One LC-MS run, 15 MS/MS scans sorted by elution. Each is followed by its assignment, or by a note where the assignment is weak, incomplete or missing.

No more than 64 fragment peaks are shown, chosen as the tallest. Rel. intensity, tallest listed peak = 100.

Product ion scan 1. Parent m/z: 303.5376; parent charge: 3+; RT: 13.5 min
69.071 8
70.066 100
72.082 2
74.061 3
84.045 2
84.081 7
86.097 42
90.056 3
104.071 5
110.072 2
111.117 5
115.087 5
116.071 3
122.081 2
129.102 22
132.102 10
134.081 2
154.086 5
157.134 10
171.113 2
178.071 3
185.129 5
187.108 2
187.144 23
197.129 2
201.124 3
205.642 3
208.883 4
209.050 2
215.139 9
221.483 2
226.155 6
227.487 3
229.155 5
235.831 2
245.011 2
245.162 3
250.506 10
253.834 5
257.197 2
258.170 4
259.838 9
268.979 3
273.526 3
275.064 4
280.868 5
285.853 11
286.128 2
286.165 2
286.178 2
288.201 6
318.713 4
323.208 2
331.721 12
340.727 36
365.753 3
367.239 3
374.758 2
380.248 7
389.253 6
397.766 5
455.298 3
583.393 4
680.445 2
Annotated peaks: no assignments
Possible sequences: unassigned

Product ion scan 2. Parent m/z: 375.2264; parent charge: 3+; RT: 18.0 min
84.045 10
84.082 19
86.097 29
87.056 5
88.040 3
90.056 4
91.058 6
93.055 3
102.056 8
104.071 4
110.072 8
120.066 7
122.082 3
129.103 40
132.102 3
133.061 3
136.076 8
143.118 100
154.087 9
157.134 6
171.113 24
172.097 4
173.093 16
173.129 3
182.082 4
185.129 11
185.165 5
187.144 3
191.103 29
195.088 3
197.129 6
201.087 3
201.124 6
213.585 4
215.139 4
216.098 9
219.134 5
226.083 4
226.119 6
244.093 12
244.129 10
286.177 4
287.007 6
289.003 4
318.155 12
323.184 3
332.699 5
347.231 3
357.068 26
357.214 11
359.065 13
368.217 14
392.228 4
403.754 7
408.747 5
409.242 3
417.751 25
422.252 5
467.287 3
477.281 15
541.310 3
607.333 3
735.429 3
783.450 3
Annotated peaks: y1 +T (120.066), y2 +V (219.134), y3 +K (347.231), y5 +GH (541.310), y7 +NK (783.450), y7 2+ (392.228), y9 2+ +GL (477.281), b2 +AV (171.113), y1-H2O (102.056), y2-H2O (201.124), a2 (143.118), internal-KGH (323.184), internal-GHKV (422.252), K-NH3 immonium (84.082), L/I immonium (86.097), N immonium (87.056), H immonium (110.072)
Possible sequences:
1) AVGLNKGHKVT (prob. 95%)

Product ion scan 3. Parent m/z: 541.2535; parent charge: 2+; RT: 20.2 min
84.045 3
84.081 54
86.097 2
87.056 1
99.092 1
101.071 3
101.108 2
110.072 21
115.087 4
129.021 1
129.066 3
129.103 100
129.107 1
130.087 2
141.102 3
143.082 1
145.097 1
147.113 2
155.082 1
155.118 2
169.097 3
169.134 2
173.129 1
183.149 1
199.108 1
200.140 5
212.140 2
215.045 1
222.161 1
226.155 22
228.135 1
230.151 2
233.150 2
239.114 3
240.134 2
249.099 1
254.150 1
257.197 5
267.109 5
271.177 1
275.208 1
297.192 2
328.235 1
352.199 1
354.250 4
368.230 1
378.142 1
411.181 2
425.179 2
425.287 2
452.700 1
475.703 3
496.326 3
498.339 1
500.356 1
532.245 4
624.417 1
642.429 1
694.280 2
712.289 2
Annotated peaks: y2 +TL (233.150), b2 +HE (267.109), b7 (712.289), b8 2+ +H (425.179), b9 2+ +T (475.703), y3-H2O (352.199), b2-H2O (249.099), b3-H2O (378.142), b7-H2O (694.280), a2 (239.114), p-H2O 2+ (532.245), E-H2O immonium (84.045), L/I immonium (86.097), H immonium (110.072)
Possible sequences:
1) HEETGASHTL (prob. 60%)

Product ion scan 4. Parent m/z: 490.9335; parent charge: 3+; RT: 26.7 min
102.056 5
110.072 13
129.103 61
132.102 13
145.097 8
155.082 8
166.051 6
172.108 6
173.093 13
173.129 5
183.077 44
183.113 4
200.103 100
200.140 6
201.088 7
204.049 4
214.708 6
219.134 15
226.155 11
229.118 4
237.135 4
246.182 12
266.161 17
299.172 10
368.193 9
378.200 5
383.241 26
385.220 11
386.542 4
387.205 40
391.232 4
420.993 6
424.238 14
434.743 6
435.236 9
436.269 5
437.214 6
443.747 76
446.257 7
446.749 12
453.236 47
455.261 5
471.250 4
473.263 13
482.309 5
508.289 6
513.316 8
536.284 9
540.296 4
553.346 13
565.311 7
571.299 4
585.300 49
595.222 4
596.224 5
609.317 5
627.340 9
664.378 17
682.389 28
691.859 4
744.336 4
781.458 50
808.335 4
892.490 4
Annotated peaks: y1 +L (132.102), y7 2+ (443.747), y9 3+ +RD (386.542), y10 3+ +L (424.238), b2 +AE (201.088), b5 +LRD (585.300), b7 2+ +QR (435.236), y7-H2O 2+ (434.743), y10-NH3 2+ (627.340), y11-NH3 2+ (691.859), b2-H2O (183.077), a2 (173.093), internal-LRD (385.220), E immonium (102.056)
Possible sequences:
1) AELRDQRQGERL (prob. 55%)

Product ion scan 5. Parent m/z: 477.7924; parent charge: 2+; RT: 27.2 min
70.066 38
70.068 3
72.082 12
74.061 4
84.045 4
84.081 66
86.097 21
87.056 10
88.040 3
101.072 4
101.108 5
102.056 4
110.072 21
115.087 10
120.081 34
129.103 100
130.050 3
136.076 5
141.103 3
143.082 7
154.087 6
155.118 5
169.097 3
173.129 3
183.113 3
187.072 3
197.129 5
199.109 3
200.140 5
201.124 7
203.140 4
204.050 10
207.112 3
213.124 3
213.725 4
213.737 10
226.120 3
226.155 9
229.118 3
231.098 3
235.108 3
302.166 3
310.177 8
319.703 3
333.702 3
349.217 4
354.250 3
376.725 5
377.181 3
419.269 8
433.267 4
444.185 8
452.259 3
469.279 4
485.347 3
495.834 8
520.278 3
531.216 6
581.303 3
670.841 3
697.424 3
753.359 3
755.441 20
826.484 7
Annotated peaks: no assignments
Possible sequences: no peptide assigned

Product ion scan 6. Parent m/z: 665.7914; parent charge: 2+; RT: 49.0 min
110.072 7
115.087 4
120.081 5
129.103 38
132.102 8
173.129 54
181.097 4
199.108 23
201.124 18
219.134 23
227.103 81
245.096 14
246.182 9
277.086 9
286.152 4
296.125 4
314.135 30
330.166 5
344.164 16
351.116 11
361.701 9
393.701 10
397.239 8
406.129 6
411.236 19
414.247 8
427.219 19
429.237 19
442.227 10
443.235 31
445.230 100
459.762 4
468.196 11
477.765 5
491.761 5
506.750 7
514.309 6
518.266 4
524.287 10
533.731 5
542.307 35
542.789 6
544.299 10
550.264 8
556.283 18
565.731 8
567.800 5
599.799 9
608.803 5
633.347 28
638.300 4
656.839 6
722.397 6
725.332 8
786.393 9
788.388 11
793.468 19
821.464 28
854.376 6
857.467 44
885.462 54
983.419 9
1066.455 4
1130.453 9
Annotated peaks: no assignments
Possible sequences: unknown
Several fragments fit a peptide of similar m/z: REKQPM[Oxidation]VPESL, charge 2, m/z 665.35; its peaks: y1 (132.102), y2 (219.134), b2 (286.152), b3 (414.247), y4 (445.230), b4 (542.307), y5 (544.299), b6 (786.393), y7 (788.388), b7 (885.462)

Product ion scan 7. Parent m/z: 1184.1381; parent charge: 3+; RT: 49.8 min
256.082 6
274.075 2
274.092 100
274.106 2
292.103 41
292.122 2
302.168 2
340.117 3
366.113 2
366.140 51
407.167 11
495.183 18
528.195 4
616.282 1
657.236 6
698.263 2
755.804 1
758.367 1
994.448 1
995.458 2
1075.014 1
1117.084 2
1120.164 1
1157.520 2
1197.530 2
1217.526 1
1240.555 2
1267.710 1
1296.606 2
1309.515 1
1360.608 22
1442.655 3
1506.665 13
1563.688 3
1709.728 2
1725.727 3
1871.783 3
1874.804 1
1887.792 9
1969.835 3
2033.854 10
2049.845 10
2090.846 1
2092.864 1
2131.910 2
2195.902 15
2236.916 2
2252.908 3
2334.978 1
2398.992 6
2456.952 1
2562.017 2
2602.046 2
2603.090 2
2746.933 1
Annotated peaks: no assignments
Possible sequences: no confident match

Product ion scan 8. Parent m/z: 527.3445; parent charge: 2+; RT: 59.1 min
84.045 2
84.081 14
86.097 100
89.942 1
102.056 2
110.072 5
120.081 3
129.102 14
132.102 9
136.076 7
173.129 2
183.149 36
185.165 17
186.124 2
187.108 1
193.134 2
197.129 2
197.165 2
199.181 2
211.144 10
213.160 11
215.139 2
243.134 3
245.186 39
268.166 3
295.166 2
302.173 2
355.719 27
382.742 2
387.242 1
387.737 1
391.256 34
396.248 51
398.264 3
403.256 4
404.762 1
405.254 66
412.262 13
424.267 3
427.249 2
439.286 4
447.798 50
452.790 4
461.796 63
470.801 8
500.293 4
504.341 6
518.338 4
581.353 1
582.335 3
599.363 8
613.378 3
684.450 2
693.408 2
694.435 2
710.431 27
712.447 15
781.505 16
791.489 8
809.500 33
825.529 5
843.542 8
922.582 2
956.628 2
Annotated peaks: y1 +L (132.102), y2 +I (245.186), y8 (843.542), y9 +I (956.628), b2 +PI (211.144), b3 +G (268.166), b4 +R (424.267), b6 +GT (582.335), b7 +K (710.431), b7 2+ (355.719), b8 +V (809.500), b8 2+ (405.254), b9 +I (922.582), b9 2+ (461.796), y8-H2O (825.529), b2-H2O (193.134), b7-NH3 (693.408), b8-H2O (791.489), b8-H2O 2+ (396.248), b9-H2O 2+ (452.790), a2 (183.149), a8 (781.505), p-H2O 2+ (518.338), internal-VI-CO (185.165), internal-VI (213.160), K-NH3 immonium (84.081), L/I immonium (86.097)
Possible sequences:
1) PIGRGTKVIL (prob. 98%)

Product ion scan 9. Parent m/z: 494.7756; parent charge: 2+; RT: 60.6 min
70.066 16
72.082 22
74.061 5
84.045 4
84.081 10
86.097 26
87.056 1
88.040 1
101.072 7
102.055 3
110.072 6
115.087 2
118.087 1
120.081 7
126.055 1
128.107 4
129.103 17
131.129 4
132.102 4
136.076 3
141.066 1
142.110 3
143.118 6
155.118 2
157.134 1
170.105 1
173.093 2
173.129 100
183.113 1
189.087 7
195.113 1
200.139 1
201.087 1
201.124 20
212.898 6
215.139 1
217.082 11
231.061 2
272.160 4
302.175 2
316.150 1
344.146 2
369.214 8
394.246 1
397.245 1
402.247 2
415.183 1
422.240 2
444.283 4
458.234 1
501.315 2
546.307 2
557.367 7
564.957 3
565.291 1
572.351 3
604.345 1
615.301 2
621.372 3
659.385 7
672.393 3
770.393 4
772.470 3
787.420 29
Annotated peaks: y1 +L (132.102), y3 +NR (402.247), y4 +V (501.315), y5 +A (572.351), y6 +S (659.385), y7 +L (772.470), b2 +SE (217.082), a2 (189.087), a3 (302.175), internal-LSA (272.160), V immonium (72.082), E-H2O immonium (84.045), L/I immonium (86.097), N immonium (87.056), E immonium (102.055)
Possible sequences:
1) SELSAVNRL (prob. 95%)

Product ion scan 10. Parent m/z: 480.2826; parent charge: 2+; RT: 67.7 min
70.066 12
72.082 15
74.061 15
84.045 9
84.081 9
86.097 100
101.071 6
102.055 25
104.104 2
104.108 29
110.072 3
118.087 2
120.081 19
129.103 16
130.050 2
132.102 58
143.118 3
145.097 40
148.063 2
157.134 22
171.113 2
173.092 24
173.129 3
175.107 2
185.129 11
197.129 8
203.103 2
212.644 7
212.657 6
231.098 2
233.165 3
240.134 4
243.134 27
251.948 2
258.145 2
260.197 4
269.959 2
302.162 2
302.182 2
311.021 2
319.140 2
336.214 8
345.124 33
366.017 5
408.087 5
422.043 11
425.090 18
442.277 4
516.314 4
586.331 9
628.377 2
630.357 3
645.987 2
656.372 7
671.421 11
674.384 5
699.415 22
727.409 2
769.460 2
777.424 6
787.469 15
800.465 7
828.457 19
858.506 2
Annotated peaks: y1 +L (132.102), y6 (674.384), y7 +I (787.469), y8 +A (858.506), b2 +TA (173.092), b4 +IR (442.277), b6 +SG (586.331), b7 +L (699.415), b8 +E (828.457), y2-H2O (243.134), y6-H2O (656.372), y7-H2O (769.460), a1 (74.061), a2 (145.097), a7 (671.421), a8 (800.465), internal-GL-CO (143.118), internal-AI-CO (157.134), internal-GL (171.113), internal-AI (185.129), internal-SGL-H2O (240.134), internal-SGL (258.145), E-H2O immonium (84.045), L/I immonium (86.097), E immonium (102.055)
Possible sequences:
1) TAIRSGLEL (prob. 99%)

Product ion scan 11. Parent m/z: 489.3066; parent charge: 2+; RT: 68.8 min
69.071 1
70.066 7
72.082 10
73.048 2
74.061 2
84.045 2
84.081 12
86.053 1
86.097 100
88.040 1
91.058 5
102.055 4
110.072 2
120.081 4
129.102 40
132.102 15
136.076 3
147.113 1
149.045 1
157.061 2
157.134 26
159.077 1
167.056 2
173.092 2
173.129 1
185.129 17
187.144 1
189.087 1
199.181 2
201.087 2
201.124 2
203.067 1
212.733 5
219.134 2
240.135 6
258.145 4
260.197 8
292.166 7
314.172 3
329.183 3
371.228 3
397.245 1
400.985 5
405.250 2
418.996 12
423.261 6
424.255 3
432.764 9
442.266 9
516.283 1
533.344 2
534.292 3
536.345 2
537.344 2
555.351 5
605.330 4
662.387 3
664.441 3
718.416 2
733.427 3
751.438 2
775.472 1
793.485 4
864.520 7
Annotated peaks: y1 +I (132.102), y2 +K (260.197), y3 +Y (423.261), y4 +I (536.345), y5 +K (664.441), y6 +E (793.485), y6 2+ (397.245), y7 +A (864.520), y7 2+ (432.764), b2 +LA (185.129), b3 +E (314.172), b4 +K (442.266), b5 +I (555.351), b6 +Y (718.416), y3-H2O (405.250), y6-H2O (775.472), b4-H2O (424.255), b5-H2O (537.344), a2 (157.134), internal-AE-CO (173.092), internal-AE (201.087), internal-EK-H2O (240.135), internal-EK (258.145), internal-YK (292.166), internal-AEK (329.183), internal-EKI (371.228), internal-KIYK (533.344), internal-EKIY (534.292), E-H2O immonium (84.045), K-NH3 immonium (84.081), L/I immonium (86.097), E immonium (102.055), Y immonium (136.076)
Possible sequences:
1) LAEKIYKI (prob. 98%)

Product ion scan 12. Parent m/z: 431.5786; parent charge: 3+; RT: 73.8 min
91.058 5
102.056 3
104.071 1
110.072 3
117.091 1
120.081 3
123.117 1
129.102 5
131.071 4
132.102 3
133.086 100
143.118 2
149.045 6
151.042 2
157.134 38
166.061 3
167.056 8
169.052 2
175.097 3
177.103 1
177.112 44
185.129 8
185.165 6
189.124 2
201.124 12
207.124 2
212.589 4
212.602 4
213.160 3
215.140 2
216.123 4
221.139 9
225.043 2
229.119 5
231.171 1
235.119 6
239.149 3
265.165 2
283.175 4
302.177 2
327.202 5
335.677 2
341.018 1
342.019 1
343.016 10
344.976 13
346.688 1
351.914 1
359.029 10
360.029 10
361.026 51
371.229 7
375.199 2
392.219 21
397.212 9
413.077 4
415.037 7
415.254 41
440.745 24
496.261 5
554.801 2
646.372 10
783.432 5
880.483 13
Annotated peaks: y1 +L (132.102), y2 +G (189.124), y6 (646.372), y7 +H (783.432), y7 2+ (392.219), y8 +P (880.483), y8 2+ (440.745), y10 2+ +VE (554.801), b2 +AL (185.129), y9-H2O 2+ (496.261), a2 (157.134), E immonium (102.056), H immonium (110.072)
Possible sequences:
1) ALVEPHGRIMGL (prob. 98%)

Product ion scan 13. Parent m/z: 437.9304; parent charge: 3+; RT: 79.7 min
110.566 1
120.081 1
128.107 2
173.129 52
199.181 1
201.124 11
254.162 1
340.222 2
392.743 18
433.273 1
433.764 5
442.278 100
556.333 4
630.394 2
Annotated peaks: y6 (630.394), y8 2+ +PR (442.278), y10 2+ +LD (556.333), b2 +SL (201.124), y8-H2O 2+ (433.273), y8-NH3 2+ (433.764), a2 (173.129), internal-PR (254.162)
Possible sequences:
1) SLLDPRVGIRSV (prob. 90%)

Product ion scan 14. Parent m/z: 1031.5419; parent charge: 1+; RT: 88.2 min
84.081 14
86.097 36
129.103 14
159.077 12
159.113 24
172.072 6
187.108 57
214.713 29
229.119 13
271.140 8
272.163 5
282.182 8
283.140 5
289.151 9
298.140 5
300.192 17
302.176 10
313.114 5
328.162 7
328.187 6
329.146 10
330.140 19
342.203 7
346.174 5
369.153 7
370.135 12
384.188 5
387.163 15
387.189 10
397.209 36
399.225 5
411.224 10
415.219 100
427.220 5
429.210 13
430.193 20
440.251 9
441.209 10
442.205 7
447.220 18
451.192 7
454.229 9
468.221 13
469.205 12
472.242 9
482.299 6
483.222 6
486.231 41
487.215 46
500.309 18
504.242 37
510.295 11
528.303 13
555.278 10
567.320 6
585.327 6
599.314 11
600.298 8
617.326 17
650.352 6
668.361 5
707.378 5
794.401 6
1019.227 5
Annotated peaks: y3 +NGV (289.151), y4 +G (346.174), y5 +T (447.220), y6 +G (504.242), y7 +I (617.326), b2 +SV (187.108), b3 +L (300.192), b4 +D (415.219), b5 +I (528.303), b6 +G (585.327), y3-H2O (271.140), y4-H2O (328.162), y5-H2O (429.210), y5-NH3 (430.193), y6-H2O (486.231), y6-NH3 (487.215), y7-H2O (599.314), y7-NH3 (600.298), b5-H2O (510.295), b6-H2O (567.320), b7-H2O (668.361), a2 (159.113), a5 (500.309), internal-GT (159.077), internal-GN (172.072), internal-LD (229.119), internal-IGT (272.163), internal-VLD (328.187), internal-GTGN (330.140), internal-LDI (342.203), internal-DIGT (387.189), internal-LDIG (399.225), L/I immonium (86.097)
Possible sequences:
1) SVLDIGTGNGV (prob. 99%)

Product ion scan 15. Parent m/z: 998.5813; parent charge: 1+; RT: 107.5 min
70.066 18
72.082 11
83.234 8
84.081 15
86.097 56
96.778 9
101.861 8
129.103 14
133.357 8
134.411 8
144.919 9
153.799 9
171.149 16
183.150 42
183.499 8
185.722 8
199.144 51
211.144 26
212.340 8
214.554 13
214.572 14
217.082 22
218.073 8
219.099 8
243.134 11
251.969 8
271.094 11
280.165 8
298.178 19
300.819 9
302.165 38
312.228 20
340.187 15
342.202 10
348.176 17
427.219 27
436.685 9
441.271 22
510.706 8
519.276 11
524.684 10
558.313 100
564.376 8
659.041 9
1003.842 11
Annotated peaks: y3 +SEL (348.176), y5 +PI (558.313), b2 +VV (199.144), b3 +I (312.228), b4 +E (441.271), y2-H2O (243.134), a2 (171.149), internal-PI-CO (183.150), internal-PI (211.144), internal-SE (217.082), internal-PIS-H2O (280.165), internal-PIS (298.178), internal-IEP (340.187), internal-VIE (342.202), internal-EPIS (427.219), P immonium (70.066), V immonium (72.082), L/I immonium (86.097)
Possible sequences:
1) VVIEPISEL (prob. 85%)

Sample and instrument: This one is from Homo sapiens. Digestion protocol: none (no protease). For these measurements the instrument was Q Exactive HF and fragmentation was done by HCD.